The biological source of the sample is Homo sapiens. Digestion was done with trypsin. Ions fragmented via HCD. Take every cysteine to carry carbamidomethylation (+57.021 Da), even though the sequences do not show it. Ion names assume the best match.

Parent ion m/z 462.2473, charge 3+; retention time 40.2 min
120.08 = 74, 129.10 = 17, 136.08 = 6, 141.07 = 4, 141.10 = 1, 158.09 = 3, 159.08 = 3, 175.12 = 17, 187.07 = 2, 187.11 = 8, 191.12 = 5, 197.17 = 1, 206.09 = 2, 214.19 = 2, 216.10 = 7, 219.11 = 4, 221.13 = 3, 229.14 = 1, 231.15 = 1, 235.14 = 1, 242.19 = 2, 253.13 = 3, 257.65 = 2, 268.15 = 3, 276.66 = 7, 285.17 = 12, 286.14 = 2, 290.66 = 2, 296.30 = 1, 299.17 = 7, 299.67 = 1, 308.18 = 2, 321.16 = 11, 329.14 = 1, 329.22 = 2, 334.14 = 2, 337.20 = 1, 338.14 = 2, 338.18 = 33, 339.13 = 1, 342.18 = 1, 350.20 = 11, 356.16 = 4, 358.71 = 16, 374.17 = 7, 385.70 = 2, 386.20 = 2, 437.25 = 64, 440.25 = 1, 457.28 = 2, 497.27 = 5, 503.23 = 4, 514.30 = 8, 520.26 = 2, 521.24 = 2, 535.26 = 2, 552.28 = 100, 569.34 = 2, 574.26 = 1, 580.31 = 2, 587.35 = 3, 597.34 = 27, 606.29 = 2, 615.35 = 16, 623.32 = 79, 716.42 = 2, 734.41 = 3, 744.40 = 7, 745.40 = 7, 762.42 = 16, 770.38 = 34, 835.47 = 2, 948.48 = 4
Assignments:
y(1)	175.12
y(2)	338.18
y(3)	437.25
y(4)	552.28
y(5)	623.32
y(6)	770.38
y(6)^2	385.70
b(2)	242.19
b(3)	329.22
b(4)^2	229.14
b(5)	514.30
b(5)^2	257.65
b(6)	615.35
b(6)^2	308.18
b(7)	762.42
b(9)	948.48
y(1)-NH3	158.09
y(2)-NH3	321.16
y(4)-NH3	535.26
y(5)-NH3	606.29
b(4)-NH3	440.25
b(5)-NH3	497.27
b(6)-H2O	597.34
b(6)-H2O^2	299.17
b(6)-NH3^2	299.67
b(7)-H2O	744.40
b(7)-NH3	745.40
a(2)	214.19
a(6)	587.35
int(GT-H2O)	141.07
int(GT)	159.08
int(AD)	187.07
int(FA-CO)	191.12
int(SQ)	216.10
int(FA)	219.11
int(ADV)	286.14
int(FAD)	334.14
int(SQGT)	374.17
imm(F)	120.08
imm(Y)	136.08
Possible sequences:
- KISQGTFADVYR (confidence 99%)
Chemical formula: C62H97N17O19
Calculated mass: 1383.7147 Da
Share of listed intensity explained: 82%
Protein match: Interleukin-1 receptor-associated kinase-like 2 (IRAK2, O43187)
Protein positions: 215-226
Protein's organism: Homo sapiens
Neutral mass: 1383.720 Da
Order taken from the database: K1-I2